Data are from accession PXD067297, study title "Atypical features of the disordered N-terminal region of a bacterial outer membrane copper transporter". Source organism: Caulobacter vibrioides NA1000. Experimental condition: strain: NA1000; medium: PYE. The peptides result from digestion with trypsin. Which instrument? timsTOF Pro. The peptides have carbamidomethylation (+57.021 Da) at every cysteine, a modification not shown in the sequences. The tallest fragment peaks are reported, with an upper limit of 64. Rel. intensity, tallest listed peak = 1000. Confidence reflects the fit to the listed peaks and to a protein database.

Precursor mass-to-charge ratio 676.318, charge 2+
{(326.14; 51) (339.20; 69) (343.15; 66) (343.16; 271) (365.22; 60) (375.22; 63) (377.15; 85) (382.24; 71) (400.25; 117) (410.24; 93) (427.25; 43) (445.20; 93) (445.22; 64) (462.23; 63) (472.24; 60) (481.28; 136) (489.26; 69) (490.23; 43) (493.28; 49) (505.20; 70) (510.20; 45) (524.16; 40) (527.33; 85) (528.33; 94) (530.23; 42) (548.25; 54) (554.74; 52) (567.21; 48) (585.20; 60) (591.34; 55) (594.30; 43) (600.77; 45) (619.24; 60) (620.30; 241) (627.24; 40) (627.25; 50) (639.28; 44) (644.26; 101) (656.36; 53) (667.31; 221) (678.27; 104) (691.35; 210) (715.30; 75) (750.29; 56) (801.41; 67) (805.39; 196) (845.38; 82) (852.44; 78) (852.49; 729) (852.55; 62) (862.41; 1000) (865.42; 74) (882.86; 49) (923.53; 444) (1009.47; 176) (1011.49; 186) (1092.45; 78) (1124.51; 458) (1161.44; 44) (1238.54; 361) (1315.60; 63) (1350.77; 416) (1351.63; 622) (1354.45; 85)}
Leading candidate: INDFGNAMNDLK
Estimated confidence: 0.99
PTMs: none; Calculated monoisotopic mass: 1350.6238 Da; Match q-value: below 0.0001; From protein: TonB-dependent receptor SucA (CCNA_01194, A0A0H3C7C3); Location: 406-417; Measured neutral mass: 1350.621 Da; Peptide ends: one end was not made by the enzyme
Ions assigned: b3-NH3 (326.14) | b3 (343.16) | y3 (375.22) | int(NDF) (377.15) | a4 (462.23) | y4-NH3 (472.24) | y4 (489.26) | b4 (490.23) | b5-NH3 (530.23) | y5 (620.30) | b6-NH3 (644.26) | precursor-H2O 2+ (667.31) | y6 (691.35) | b7-NH3 (715.30) | y7 (805.39) | y8-NH3 (845.38) | y8 (862.41) | y9 (1009.47) | b10 (1092.45) | y10 (1124.51) | y11 (1238.54) | precursor (1351.63)